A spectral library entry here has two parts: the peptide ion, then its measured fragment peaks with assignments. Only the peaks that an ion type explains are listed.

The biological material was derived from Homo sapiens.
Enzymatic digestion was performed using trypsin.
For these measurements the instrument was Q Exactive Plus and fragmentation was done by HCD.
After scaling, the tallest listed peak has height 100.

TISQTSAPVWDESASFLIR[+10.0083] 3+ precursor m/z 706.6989
159.078	5	internal-SA
159.092	100	imm. W
185.127	26	y1
187.144	78	a2
197.129	14	b2-H2O
199.072	5	internal-ES-H2O
201.124	5	internal-IS
215.139	26	b2
216.098	17	internal-SQ
217.082	6	internal-ES
245.078	9	internal-DE
298.212	13	y2
299.135	6	internal-SQT-H2O
302.114	17	internal-WD
317.146	10	internal-SQT
411.300	12	y3
430.227	5	b4
431.160	5	internal-WDE
498.236	19	internal-PVWD
531.277	6	b5
558.366	17	y4
600.295	7	b6-H2O
635.315	5	y17+++
645.397	50	y5
671.336	25	b7-H2O
689.348	16	b7
716.434	39	y6
786.407	4	b8
803.466	69	y7
867.457	7	b9-H2O
885.465	8	b9
914.493	10	y8-H2O
932.509	46	y8
1029.530	6	y9-H2O
1047.536	62	y9
1215.613	6	y10-H2O
1233.617	34	y10
1332.686	5	y11
1429.730	13	y12
Probability: 0.99

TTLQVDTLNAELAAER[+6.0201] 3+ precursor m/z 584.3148
158.093	14	internal-NA-CO
164.113	7	y1-NH3
173.093	13	internal-AE-CO
175.108	26	a2
181.139	40	y1
185.093	22	b2-H2O
185.127	23	internal-LA
186.088	16	internal-NA
187.144	33	internal-TL-CO
197.129	7	internal-TL-H2O
200.140	7	internal-QV-CO
201.088	20	internal-AE
203.103	32	b2
215.104	7	internal-VD
215.140	20	internal-TL
217.081	8	internal-DT
228.135	18	internal-QV
242.150	31	internal-LQ
293.155	7	y2-NH3
298.177	27	b3-H2O
314.171	10	internal-AEL
315.130	12	internal-NAE
316.148	7	internal-VDT
364.193	8	y3-NH3
381.219	44	y3
385.207	23	internal-AELA
444.251	29	b4
452.257	99	y4
456.245	61	internal-LQVD
525.309	9	b5-H2O
543.315	20	b5
565.341	100	y5
658.341	15	b6
676.375	7	y6-H2O
694.384	53	y6
741.377	20	b7-H2O
759.391	29	b7
765.421	39	y7
854.468	11	b8-H2O
862.441	10	y8-NH3
872.477	11	b8
879.463	49	y8
1057.556	6	b10
Probability: 0.99